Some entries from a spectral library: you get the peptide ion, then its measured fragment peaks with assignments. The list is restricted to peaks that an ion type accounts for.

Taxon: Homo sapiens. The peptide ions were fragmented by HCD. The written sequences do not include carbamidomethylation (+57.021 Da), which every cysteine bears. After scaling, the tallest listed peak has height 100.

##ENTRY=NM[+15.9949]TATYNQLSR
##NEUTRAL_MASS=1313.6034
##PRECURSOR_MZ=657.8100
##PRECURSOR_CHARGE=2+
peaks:
* 952.488	100 [y8+]
* 881.451	93 [y7+]
* 1053.536	91 [y9+]
* 262.087	76 [b2+]
* 617.340	67 [y5+]
* 780.405	58 [y6+]
* 375.237	40 [y3+]
* 175.120	34 [y1+]
* 345.125	30 [b3-H2O+]
* 245.061	28 [b2-NH3+]
* 198.089	28 [b2-CH4SO+]
* 1035.528	15 [y9-H2O+]
* 262.153	14 [y2+]
* 503.300	14 [y4+]
ID confidence: 0.99